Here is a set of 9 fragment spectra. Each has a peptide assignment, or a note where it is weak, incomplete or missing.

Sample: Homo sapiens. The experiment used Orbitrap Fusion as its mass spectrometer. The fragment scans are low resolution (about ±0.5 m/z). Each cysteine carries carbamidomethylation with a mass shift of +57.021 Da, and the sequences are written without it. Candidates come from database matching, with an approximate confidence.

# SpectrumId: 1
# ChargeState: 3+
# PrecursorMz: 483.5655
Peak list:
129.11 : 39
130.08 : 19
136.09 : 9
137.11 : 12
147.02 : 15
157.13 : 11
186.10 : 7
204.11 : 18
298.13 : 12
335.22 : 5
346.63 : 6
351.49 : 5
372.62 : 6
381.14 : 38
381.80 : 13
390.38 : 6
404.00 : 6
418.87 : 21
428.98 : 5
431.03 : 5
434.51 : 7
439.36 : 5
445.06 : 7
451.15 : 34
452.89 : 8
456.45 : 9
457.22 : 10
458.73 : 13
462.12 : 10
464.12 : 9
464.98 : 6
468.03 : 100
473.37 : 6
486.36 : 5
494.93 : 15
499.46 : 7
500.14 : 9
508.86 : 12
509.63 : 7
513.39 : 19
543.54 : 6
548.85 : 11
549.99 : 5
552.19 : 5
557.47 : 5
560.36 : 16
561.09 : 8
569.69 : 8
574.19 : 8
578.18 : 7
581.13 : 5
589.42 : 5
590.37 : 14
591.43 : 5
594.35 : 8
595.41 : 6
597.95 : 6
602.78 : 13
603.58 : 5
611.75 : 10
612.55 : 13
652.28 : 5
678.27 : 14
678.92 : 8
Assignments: 147.02 (y1 +K), 204.11 (y2 +G), 335.22 (y3 +M), 590.37 (y6 +PSA), 439.36 (b5), 298.13 (b6^2 +R), 346.63 (b7^2 +P), 186.10 (y2-18), 381.14 (b8-98^2), 473.37 (b10-98^2), 508.86 (b11-98^2), 574.19 (b12-98^2), 602.78 (b13-98^2), 129.11 (a1), 451.15 (precursor-98^3), 591.43 (y6 iso1)
Best candidate: RPAGGRPS[+79.9663]PSAMGK (98%)

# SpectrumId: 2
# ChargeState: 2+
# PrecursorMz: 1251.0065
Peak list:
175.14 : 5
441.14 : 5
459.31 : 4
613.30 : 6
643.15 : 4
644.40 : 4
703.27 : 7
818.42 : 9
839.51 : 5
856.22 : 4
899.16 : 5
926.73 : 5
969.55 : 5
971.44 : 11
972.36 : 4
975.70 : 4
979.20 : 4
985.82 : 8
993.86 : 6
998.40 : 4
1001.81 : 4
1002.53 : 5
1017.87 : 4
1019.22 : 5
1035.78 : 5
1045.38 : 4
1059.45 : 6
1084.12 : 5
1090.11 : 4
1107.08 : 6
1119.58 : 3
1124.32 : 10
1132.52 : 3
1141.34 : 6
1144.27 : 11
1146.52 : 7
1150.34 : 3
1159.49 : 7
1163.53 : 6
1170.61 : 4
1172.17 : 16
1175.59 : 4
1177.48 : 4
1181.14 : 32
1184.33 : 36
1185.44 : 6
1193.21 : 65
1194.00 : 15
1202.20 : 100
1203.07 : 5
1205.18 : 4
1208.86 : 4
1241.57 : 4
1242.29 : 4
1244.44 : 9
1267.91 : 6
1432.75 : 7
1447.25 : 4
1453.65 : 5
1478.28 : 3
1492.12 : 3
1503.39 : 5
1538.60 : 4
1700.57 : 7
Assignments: 175.14 (y1 +R), 459.31 (y3 +KR), 703.27 (y5 +DE), 818.42 (y6 +D), 1177.48 (y9 +DED), 1002.53 (y16^2), 613.30 (b5), 856.22 (b7 +EN), 971.44 (b8 +D), 1045.38 (y8-17), 1159.49 (y9-18), 1432.75 (y12-98), 1017.87 (y17-98^2), 839.51 (b7-17), 1700.57 (b15-98), 1202.20 (precursor-98^2), 972.36 (b8 iso1)
Best candidate: LVREDENDAS[+79.9663]DDEDDDEKRR (99%)

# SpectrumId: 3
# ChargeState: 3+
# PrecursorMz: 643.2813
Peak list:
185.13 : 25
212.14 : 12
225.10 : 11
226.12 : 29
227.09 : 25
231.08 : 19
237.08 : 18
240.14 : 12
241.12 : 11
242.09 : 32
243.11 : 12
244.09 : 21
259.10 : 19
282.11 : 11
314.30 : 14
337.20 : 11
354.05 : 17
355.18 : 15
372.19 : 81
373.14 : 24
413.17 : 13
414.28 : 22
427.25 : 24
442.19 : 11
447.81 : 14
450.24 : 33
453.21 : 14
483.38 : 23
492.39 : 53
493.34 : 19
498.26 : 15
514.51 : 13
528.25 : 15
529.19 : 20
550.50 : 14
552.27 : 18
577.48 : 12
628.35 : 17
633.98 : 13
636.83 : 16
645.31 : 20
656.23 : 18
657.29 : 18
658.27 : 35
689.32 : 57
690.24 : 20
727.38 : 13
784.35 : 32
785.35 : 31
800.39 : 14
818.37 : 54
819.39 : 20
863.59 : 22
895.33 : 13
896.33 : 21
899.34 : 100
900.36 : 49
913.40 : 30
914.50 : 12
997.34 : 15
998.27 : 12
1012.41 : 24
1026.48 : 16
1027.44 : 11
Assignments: none
Best candidate: not identified

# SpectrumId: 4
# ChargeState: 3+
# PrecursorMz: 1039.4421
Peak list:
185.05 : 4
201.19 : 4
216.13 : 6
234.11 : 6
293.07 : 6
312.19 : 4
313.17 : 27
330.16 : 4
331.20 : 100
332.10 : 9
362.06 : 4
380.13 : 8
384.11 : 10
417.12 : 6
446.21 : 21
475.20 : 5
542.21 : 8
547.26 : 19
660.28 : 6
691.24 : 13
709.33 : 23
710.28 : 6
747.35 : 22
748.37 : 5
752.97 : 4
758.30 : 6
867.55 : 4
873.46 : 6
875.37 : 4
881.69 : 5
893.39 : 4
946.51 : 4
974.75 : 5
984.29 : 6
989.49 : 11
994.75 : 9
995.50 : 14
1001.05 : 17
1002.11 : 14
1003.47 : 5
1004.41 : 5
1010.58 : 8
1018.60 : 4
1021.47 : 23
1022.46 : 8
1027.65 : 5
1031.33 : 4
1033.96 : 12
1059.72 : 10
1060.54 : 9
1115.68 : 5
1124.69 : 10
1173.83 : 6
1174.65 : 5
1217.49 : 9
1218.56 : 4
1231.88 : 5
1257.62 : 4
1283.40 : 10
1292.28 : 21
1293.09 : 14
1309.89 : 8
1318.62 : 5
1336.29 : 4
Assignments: 542.21 (y4), 758.30 (y6 +TD), 380.13 (y6^2), 1217.49 (y10), 752.97 (y13^2 +TSV), 881.69 (y15^2 +KE), 1010.58 (y17^2 +EE), 1059.72 (y18^2 +V), 1124.69 (y19^2 +E), 216.13 (b2 +QS), 330.16 (b3 +N), 984.29 (y8-18), 312.19 (b3-18), 313.17 (b3-17), 384.11 (b4-17), 1257.62 (b12-98), 1218.56 (y10 iso1)
Best candidate: QSNASS[+79.9663]DVEVEEKETSVSKEDTDHEEK (55%); or QSNAS[+79.9663]SDVEVEEKETSVSKEDTDHEEK (40%)

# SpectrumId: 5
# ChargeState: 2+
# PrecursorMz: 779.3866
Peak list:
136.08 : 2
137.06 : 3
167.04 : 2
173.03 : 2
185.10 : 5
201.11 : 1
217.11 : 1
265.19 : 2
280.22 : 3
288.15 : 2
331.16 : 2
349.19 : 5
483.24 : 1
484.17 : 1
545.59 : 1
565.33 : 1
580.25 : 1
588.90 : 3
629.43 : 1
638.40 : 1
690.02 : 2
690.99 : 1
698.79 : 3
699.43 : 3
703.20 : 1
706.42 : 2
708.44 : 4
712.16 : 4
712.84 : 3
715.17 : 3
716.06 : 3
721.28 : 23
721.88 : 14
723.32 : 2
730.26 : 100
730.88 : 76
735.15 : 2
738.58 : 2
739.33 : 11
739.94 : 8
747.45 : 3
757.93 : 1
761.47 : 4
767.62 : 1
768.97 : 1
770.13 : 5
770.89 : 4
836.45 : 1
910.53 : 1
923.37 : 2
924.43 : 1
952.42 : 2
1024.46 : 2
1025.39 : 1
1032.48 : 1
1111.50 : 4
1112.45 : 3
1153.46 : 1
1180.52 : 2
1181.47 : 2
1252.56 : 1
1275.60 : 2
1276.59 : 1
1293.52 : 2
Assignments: 185.10 (y1 +R[+10.0083]), 723.32 (y7), 1111.50 (y11), 280.22 (b2 +R[+10.0083]L), 721.88 (b6), 167.04 (y1-18), 706.42 (y7-17), 1180.52 (y12-98), 349.19 (b3-98), 952.42 (b10-98), 588.90 (b12-98^2), 1275.60 (b13-98), 730.26 (precursor-98^2), 1112.45 (y11 iso1), 1181.47 (y12-98 iso1), 1276.59 (b13-98 iso1)
Best candidate: R[+10.0083]LS[+79.9663]STSLASGHSVR[+10.0083] (95%)

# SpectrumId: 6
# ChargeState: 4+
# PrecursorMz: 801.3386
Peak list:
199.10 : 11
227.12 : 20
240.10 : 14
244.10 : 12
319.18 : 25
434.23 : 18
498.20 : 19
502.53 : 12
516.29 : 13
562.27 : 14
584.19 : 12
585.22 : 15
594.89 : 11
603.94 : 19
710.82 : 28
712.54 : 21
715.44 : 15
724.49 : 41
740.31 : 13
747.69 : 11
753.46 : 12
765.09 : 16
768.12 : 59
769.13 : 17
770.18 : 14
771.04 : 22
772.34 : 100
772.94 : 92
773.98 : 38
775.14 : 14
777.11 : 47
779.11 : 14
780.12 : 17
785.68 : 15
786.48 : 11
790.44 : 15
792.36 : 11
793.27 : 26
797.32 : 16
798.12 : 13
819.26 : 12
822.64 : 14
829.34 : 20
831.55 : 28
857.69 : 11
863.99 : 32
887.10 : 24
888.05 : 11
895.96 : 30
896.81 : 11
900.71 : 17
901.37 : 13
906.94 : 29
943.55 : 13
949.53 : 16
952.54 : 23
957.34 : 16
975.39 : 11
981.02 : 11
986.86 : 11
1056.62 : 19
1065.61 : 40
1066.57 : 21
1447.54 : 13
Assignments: 319.18 (y3 +GDK), 434.23 (y4 +D), 562.27 (y5 +K), 603.94 (y10^2), 772.94 (y13^2 +GS[+79.9663]D), 516.29 (b4), 975.39 (b8), 780.12 (b13^2), 244.10 (y2-18), 1447.54 (y13-98), 724.49 (y13-98^2), 831.55 (y15-98^2), 895.96 (y16-98^2), 952.54 (y17-98^2), 863.99 (y23-98^3), 498.20 (b4-18), 585.22 (b5-18), 957.34 (b8-18), 771.04 (b13-18^2), 819.26 (y7 or a7), 829.34 (b14^2 or b7-18), 1065.61 (y19-98^2 or y18^2), 777.11 (precursor-98^4)
Best candidate: EEKESEDKPEIEDVGS[+79.9663]DEEEEKKDGDK (99%)

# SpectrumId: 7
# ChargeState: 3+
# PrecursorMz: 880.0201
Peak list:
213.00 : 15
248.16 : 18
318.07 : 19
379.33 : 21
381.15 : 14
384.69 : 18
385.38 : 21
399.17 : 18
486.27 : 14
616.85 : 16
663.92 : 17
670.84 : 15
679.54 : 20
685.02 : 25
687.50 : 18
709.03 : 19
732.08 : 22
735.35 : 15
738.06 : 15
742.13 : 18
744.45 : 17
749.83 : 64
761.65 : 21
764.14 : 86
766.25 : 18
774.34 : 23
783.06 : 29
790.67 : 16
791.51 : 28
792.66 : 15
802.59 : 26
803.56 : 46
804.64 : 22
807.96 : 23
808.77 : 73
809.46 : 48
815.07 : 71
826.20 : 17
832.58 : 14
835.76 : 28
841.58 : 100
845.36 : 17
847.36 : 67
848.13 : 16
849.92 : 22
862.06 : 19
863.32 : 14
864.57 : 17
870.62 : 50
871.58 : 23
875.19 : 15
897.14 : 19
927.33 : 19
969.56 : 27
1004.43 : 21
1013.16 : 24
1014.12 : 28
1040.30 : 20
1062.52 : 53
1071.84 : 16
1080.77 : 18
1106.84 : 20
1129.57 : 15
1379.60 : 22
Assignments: 248.16 (y2 +TK), 791.51 (y13^2), 803.56 (y20^3), 318.07 (b3 +ETS), 845.36 (y8-98), 685.02 (y12-98^2), 1062.52 (y18-98^2), 213.00 (b2-18), 399.17 (b4-18), 486.27 (b5-98), 670.84 (b12-98^2), 774.34 (y7-98 or y19^3), 841.58 (y14^2 or b7), 1040.30 (b9-17 or b18-98^2), 847.36 (precursor-98^3)
Best candidate: ETSVS[+79.9663]KEDTDHEEKAS[+79.9663]NEDVTK (70%); or ETSVS[+79.9663]KEDTDHEEKASNEDVT[+79.9663]K (10%); or ETSVSKEDT[+79.9663]DHEEKAS[+79.9663]NEDVTK (10%)

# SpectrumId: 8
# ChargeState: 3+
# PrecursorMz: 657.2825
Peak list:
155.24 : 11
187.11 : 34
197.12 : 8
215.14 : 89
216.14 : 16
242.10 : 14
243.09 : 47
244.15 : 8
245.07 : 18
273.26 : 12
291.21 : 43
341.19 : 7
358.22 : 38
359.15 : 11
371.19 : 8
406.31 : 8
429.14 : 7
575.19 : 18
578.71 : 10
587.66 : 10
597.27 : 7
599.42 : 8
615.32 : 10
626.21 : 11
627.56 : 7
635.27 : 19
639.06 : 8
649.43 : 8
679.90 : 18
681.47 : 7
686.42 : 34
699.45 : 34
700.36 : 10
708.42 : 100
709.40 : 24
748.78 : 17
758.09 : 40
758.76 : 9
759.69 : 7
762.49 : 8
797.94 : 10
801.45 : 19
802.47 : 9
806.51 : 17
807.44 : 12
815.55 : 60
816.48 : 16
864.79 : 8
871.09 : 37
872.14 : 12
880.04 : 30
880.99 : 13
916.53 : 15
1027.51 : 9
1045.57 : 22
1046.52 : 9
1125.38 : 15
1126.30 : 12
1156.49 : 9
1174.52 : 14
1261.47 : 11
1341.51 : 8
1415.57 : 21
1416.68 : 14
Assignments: 155.24 (y1 +K[+8.0142]), 291.21 (y2 +K[+8.0142]), 406.31 (y3 +D), 599.42 (y5 +GK[+8.0142]), 686.42 (y6 +S), 801.45 (y7 +D), 916.53 (y8 +D), 1045.57 (y9 +E), 1174.52 (y10 +E), 587.66 (y10^2), 864.79 (y15^2), 243.09 (b2 +IE), 358.22 (b3 +D), 273.26 (y2-18), 1027.51 (y9-18), 679.90 (y12-98^2), 1415.57 (y13-98), 708.42 (y13-98^2), 758.09 (y14-98^2), 797.94 (y14-18^2), 815.55 (y15-98^2), 880.04 (y16-98^2), 215.14 (a2), 429.14 (a4), 748.78 (y13-17^2 or y13-18^2), 359.15 (b3 iso1), 802.47 (y7 iso1), 1046.52 (y9 iso1), 1416.68 (y13-98 iso1)
Best candidate: IEDVGS[+79.9663]DEEDDSGK[+8.0142]DK[+8.0142]K[+8.0142] (99%)

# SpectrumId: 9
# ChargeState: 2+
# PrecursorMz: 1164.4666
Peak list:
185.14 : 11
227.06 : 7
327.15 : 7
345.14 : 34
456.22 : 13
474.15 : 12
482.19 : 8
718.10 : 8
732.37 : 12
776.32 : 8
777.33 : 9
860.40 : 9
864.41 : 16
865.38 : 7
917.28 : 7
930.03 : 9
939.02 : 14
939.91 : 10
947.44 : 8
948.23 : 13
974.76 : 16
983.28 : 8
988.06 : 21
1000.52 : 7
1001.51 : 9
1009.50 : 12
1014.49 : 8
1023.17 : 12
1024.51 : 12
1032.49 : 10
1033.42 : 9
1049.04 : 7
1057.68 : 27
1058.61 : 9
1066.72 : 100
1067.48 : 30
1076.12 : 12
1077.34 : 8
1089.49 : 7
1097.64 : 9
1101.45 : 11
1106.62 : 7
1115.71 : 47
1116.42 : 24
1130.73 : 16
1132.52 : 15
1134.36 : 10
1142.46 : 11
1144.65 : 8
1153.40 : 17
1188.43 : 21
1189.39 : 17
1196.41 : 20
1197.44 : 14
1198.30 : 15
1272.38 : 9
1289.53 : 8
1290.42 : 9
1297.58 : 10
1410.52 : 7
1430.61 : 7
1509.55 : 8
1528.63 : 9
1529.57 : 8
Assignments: 345.14 (y3 +PTK), 474.15 (y4 +E), 718.10 (y6 +ED), 185.14 (b2 +IA), 482.19 (b5 +APE), 732.37 (b7 +LH), 860.40 (b8 +K), 917.28 (b9 +G), 1032.49 (b10 +D), 327.15 (y3-18), 456.22 (y4-18), 1198.30 (y10-98), 1101.45 (b11-98), 1297.58 (b12-17), 988.06 (y17-98^2 or y16^2), 1014.49 (b10-18 or y8), 1115.71 (precursor-98^2)
Best candidate: IAAPELHKGDS[+79.9663]DS[+79.9663]EEDEPTK (98%)